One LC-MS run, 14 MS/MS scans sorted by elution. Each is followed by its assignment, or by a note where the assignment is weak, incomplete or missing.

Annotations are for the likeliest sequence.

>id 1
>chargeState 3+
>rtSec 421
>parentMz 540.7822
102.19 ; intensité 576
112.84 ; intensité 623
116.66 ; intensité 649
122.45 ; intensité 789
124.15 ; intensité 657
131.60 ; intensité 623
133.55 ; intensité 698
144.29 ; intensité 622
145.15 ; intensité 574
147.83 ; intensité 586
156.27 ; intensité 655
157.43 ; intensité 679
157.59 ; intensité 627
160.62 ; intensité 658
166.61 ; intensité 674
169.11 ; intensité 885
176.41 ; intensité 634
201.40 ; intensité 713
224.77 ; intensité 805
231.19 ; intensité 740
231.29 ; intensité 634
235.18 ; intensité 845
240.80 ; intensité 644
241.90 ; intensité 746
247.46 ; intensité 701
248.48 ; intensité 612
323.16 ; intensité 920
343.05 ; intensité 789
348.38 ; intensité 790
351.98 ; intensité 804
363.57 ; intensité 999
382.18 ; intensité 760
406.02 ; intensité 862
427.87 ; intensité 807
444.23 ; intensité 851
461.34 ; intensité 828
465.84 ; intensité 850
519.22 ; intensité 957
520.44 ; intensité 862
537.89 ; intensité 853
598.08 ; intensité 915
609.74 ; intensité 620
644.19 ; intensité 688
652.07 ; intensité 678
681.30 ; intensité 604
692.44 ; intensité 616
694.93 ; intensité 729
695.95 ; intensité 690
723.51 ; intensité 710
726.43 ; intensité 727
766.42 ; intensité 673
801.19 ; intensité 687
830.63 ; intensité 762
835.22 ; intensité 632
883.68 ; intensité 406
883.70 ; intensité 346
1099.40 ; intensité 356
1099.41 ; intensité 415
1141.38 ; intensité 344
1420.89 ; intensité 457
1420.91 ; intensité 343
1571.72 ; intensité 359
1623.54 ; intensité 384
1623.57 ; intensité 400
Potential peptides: not identified

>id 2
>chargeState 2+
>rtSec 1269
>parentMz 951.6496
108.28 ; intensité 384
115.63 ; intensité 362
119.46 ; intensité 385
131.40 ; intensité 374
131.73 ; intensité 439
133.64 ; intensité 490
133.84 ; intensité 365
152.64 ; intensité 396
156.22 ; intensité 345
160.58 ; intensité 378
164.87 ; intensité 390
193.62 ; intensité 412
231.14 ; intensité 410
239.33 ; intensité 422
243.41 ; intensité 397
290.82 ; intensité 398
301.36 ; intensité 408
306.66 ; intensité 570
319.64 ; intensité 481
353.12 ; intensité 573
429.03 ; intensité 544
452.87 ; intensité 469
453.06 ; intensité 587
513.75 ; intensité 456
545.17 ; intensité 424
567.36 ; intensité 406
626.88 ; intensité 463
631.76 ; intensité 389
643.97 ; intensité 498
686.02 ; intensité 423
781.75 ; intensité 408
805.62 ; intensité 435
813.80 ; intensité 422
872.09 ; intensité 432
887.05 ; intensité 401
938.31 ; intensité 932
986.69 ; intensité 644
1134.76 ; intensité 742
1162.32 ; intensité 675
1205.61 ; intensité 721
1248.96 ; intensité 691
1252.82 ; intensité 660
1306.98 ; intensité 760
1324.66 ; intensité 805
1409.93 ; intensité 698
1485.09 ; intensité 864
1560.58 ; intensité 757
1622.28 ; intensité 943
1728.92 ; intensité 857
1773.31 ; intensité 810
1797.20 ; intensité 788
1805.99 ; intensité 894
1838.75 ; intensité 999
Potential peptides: not identified

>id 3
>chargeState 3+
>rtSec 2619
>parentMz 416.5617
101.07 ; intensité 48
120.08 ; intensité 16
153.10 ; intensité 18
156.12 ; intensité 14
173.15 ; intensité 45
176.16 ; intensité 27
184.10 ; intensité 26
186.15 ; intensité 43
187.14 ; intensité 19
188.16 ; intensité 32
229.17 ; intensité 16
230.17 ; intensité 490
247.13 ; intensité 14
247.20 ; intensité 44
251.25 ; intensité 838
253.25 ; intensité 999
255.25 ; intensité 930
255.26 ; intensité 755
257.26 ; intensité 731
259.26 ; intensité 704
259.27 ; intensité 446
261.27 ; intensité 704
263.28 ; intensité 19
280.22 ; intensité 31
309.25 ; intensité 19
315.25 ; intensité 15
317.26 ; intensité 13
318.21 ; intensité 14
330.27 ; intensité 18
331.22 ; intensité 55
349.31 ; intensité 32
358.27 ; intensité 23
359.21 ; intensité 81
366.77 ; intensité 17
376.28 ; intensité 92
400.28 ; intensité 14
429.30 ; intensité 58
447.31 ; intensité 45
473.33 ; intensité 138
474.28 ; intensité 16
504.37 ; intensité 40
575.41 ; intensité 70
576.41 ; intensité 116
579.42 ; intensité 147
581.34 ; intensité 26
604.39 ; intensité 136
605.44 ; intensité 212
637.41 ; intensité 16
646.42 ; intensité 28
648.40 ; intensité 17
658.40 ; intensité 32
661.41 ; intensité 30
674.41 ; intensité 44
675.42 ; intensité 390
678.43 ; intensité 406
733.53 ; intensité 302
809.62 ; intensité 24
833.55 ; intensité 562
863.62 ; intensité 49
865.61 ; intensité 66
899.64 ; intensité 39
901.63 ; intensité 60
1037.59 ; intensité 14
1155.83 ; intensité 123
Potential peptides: no peptide assigned

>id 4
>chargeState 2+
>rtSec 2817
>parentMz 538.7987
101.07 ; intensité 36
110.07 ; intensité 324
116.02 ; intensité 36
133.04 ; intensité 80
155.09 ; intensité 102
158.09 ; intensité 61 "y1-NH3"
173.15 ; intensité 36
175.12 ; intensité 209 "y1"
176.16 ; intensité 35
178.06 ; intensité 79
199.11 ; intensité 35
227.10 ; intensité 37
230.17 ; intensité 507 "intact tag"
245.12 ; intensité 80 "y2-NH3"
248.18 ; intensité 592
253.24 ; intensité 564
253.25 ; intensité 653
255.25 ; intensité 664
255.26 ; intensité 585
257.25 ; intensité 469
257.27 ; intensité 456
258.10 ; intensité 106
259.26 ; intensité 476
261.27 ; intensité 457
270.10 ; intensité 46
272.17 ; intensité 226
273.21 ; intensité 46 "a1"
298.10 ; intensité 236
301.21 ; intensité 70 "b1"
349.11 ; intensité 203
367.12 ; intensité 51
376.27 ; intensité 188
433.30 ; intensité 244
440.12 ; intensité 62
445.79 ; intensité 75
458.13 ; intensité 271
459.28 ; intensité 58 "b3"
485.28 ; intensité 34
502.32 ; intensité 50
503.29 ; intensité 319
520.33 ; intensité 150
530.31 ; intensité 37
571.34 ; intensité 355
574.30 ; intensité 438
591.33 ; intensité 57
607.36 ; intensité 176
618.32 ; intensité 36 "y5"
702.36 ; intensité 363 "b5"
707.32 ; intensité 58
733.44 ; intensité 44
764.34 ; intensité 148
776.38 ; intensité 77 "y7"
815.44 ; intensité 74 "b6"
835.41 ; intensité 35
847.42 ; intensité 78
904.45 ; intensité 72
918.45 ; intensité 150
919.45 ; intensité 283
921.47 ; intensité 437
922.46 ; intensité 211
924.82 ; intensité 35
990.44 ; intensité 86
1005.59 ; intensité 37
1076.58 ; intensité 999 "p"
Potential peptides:
1) [+229.1629]-ASAENISR, probability 60%

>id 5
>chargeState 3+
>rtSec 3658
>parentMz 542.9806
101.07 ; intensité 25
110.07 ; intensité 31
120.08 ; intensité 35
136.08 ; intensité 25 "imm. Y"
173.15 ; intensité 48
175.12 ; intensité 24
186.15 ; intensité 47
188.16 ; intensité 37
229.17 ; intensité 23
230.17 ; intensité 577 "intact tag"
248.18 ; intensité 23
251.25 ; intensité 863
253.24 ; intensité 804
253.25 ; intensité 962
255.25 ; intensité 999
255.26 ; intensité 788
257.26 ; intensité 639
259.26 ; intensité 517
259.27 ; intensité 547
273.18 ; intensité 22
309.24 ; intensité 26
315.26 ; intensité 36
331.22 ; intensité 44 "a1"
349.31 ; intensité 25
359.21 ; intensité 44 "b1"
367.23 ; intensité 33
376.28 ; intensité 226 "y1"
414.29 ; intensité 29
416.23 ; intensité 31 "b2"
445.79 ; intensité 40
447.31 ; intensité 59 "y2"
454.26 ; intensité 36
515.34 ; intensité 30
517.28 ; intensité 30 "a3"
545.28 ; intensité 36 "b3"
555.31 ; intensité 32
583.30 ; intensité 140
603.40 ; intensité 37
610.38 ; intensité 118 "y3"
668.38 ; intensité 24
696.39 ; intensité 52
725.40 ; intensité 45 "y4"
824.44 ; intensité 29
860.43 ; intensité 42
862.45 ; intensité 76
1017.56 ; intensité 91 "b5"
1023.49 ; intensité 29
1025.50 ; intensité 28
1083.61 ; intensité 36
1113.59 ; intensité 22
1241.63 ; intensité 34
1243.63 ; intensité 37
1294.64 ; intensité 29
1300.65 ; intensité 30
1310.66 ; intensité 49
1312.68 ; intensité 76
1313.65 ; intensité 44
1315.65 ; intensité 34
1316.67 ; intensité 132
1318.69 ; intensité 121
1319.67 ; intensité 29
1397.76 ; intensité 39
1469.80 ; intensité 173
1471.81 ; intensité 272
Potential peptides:
1) [+229.1629]-EGEK[+229.1629]DYAK[+229.1629], probability 90%
Mass error: -2.1 ppm
Matched intensity: 14%
Cleavages seen: 7 of 7
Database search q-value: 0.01

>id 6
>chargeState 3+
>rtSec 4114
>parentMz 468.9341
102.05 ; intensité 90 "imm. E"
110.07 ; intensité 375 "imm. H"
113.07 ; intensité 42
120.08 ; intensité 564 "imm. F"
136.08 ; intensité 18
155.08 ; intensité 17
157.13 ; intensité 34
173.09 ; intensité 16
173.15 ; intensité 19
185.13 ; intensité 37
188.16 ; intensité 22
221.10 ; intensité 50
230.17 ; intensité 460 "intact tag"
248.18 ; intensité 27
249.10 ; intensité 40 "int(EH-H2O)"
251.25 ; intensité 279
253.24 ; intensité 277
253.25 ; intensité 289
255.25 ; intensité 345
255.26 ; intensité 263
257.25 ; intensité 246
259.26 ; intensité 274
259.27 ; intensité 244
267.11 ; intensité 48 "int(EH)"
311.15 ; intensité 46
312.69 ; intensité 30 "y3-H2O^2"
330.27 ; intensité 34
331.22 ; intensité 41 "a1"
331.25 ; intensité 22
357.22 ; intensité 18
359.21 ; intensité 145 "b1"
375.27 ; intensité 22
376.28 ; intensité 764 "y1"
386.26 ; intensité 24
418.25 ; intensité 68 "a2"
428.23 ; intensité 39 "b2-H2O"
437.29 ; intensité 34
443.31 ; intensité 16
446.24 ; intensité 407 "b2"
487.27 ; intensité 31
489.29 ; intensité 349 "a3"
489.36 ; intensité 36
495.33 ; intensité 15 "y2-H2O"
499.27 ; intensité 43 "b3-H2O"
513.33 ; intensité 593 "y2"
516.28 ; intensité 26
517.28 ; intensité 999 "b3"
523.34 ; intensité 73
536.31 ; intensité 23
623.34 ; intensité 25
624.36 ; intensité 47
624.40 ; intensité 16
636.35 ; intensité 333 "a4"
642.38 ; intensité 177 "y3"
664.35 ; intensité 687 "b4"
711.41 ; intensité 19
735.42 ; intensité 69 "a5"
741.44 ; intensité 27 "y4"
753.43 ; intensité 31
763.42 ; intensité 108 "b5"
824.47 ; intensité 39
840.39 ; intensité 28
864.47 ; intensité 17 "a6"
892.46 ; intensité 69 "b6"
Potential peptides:
1) [+229.1629]-ESAFVEHK[+229.1629], probability 98%
Mass error: -0.7 ppm
Matched intensity: 68%
Cleavages seen: 7 of 7
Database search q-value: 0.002

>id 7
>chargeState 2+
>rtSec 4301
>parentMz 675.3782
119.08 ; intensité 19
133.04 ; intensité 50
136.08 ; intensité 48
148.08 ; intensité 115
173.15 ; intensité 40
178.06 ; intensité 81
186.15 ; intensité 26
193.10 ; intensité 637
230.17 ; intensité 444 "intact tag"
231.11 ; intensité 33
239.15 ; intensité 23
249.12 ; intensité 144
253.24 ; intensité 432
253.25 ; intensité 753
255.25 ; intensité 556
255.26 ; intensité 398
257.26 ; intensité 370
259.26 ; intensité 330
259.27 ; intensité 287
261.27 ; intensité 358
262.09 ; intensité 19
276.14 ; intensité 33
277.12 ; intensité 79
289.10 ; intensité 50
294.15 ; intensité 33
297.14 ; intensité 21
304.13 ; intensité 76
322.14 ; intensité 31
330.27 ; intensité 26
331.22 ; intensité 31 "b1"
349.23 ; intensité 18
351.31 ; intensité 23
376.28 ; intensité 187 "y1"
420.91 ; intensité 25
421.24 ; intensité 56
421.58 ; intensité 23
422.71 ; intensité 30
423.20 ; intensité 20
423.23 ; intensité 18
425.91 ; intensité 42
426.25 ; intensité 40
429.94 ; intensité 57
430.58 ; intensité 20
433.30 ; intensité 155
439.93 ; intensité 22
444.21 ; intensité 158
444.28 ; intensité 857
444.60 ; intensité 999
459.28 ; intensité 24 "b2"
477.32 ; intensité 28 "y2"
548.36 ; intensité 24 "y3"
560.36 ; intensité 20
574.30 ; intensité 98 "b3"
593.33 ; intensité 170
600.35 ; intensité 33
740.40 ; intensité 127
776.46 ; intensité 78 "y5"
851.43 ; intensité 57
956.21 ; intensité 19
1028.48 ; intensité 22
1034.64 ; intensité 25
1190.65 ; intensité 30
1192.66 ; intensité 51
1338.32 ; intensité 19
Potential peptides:
1) [+229.1629]-TQDPMATK[+229.1629], probability 60%

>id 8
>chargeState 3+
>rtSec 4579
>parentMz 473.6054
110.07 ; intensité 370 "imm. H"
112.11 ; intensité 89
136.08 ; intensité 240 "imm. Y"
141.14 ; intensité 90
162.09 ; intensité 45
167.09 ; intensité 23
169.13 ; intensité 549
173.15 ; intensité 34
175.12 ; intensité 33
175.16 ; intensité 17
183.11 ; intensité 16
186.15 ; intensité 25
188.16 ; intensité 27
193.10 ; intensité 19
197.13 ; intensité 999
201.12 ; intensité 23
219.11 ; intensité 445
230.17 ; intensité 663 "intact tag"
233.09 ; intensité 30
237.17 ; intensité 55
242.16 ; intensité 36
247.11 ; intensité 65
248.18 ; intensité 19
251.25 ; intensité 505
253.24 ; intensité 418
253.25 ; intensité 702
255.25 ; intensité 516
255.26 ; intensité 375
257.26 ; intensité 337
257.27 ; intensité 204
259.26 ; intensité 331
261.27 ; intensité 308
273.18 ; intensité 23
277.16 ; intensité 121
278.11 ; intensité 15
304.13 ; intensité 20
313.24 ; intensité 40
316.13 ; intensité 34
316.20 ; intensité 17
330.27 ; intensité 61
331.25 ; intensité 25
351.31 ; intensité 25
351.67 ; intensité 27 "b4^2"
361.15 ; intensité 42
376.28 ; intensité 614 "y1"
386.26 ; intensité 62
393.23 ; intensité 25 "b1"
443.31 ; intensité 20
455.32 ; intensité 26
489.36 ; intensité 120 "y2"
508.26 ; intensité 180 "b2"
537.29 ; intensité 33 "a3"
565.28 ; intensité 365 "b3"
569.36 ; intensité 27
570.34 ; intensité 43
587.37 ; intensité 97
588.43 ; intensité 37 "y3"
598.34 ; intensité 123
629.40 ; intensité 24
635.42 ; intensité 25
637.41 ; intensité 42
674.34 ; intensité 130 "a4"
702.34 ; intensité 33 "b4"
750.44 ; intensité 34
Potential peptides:
1) [+229.1629]-YDGHEVLK[+229.1629], probability 90%
Mass error: -1.9 ppm
Matched intensity: 28%
Cleavages seen: 7 of 7
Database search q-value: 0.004

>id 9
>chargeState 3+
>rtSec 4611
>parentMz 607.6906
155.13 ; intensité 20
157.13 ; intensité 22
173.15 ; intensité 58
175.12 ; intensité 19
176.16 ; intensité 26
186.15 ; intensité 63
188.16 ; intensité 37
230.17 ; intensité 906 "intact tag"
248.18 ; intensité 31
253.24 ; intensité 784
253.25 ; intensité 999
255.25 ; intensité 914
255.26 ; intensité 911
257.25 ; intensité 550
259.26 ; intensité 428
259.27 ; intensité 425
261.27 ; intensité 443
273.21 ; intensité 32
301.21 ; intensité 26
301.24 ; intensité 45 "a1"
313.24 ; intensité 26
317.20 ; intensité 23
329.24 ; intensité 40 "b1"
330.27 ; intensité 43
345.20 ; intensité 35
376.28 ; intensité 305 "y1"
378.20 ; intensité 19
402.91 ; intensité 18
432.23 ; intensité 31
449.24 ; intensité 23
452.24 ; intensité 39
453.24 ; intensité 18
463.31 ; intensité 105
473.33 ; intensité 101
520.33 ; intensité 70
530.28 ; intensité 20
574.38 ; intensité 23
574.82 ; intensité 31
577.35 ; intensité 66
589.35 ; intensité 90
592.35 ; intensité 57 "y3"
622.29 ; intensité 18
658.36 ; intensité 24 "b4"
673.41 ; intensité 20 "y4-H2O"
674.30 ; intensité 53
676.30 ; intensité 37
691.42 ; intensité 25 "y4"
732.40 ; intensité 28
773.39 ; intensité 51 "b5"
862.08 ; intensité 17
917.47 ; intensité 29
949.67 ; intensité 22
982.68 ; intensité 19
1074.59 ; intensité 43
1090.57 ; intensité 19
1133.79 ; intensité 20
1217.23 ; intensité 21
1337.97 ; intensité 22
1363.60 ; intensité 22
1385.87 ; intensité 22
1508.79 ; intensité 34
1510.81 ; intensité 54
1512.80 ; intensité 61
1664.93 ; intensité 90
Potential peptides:
1) [+229.1629]-VAEEDK[+229.1629]VTDK[+229.1629], probability 85%
Mass error: -0.0 ppm
Matched intensity: 17%
Cleavages seen: 6 of 9
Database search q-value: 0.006

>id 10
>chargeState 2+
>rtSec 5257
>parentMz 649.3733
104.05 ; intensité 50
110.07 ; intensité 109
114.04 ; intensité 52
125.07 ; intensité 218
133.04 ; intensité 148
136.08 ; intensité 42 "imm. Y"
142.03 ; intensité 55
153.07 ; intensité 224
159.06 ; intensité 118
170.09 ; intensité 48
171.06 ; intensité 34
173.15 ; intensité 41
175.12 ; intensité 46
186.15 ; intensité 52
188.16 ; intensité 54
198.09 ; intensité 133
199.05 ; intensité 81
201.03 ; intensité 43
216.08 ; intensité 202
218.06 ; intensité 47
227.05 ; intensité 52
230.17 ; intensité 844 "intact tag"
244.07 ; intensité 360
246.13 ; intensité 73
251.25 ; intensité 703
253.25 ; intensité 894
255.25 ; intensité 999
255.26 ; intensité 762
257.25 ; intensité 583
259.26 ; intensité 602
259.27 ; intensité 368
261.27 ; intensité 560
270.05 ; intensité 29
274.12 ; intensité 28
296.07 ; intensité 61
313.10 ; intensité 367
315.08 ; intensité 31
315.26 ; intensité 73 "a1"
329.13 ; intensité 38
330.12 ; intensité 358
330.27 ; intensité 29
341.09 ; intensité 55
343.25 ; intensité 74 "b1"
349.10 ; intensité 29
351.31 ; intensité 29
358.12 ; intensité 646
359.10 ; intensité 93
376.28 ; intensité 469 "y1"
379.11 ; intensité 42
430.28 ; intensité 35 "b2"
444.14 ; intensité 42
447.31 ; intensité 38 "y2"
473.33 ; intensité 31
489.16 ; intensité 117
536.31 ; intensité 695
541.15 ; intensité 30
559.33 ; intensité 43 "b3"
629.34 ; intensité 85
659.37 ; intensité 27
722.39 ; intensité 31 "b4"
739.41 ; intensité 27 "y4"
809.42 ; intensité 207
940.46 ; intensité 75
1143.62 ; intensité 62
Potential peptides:
1) [+229.1629]-LSEYEAK[+229.1629], probability 65%

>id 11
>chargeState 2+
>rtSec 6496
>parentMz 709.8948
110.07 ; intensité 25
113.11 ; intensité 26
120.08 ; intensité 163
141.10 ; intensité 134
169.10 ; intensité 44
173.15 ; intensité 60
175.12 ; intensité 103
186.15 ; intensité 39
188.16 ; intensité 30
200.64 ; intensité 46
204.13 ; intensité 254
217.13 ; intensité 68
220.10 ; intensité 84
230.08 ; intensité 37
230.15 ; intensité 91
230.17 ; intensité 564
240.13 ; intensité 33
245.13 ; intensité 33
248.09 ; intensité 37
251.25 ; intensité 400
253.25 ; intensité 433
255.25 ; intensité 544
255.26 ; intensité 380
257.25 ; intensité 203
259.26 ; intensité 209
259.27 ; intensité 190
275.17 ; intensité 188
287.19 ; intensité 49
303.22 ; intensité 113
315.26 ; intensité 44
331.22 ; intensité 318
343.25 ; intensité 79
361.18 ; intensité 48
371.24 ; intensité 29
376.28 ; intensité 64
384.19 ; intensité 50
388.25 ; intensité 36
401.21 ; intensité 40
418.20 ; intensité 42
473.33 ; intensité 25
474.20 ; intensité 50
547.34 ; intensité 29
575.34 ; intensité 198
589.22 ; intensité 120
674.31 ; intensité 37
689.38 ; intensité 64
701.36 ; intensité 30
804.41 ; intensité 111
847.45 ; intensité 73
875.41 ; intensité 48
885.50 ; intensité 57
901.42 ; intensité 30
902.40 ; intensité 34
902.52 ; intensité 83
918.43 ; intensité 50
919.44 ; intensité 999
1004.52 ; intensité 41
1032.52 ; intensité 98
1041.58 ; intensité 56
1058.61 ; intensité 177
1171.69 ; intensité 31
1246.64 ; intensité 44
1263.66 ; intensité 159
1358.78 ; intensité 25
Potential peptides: no confident match

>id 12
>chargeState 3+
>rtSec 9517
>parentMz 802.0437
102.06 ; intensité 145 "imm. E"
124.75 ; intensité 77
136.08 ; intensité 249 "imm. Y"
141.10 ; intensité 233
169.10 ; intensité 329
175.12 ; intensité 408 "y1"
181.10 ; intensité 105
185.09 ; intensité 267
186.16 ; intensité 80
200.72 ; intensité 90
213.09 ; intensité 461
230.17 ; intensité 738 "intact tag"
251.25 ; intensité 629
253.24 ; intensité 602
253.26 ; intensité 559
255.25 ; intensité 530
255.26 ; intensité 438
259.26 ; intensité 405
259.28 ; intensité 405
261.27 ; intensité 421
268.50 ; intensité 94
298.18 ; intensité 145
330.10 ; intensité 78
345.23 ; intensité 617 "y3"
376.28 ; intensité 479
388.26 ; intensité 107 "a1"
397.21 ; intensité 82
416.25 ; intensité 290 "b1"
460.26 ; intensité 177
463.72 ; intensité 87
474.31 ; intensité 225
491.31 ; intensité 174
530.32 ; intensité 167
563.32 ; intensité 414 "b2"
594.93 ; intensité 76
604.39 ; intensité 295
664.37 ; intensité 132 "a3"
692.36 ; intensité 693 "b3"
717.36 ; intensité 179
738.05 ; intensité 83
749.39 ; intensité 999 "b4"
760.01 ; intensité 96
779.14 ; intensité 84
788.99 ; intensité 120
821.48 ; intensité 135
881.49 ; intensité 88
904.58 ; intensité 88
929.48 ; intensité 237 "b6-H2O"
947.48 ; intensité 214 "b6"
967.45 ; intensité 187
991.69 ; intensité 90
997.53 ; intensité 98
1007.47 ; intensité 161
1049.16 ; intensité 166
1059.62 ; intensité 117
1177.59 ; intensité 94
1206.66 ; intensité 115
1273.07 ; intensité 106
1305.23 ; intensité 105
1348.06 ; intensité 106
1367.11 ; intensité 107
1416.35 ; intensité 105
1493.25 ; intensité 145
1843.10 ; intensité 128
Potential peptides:
1) [+229.1629]-WFEGPTM[+15.9949]IDDSYEQNGIR with an M+1 precursor, probability 80%

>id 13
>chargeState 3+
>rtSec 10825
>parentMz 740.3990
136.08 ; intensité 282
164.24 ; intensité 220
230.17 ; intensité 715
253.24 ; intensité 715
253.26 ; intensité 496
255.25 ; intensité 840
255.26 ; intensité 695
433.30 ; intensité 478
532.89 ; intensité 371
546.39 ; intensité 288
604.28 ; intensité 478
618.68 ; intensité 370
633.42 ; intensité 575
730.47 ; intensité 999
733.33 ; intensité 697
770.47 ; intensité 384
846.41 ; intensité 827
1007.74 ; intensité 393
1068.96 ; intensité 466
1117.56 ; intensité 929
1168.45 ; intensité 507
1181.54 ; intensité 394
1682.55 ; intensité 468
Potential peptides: no reliable match

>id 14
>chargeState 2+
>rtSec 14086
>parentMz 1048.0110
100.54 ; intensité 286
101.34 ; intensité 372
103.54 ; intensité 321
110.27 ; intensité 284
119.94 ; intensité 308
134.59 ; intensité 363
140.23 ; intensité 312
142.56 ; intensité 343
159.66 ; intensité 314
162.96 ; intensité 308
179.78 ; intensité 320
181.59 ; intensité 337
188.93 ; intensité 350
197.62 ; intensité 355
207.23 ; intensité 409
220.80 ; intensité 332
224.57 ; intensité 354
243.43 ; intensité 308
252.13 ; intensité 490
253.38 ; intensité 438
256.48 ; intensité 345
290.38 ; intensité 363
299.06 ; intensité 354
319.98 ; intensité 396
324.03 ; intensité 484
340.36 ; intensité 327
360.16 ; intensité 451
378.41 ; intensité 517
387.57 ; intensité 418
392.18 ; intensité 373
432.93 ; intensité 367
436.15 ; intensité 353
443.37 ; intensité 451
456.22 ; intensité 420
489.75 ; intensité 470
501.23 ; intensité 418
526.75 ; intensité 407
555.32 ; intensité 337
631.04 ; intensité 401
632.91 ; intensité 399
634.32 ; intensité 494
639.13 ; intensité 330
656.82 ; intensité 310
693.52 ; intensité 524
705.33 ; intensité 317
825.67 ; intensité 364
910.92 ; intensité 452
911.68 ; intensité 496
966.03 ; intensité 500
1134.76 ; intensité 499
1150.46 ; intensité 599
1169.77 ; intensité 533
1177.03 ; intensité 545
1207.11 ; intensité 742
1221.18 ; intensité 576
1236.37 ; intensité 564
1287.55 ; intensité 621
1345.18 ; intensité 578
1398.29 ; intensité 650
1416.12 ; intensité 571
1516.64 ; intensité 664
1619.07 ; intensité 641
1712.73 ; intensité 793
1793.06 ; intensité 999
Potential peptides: no confident match

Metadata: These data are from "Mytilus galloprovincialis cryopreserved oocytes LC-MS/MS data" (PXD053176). Sample: Mytilus galloprovincialis. Sample conditions: material: oocytes; multiplexed conditions: seawater control, DMSO 1.5 M, ethylene glycol 1.5 M, each cryoprotectant with flash freezing or monitored slow freezing; fraction: 3. The enzyme used for digestion was trypsin. Spectrometer: LTQ Orbitrap Elite.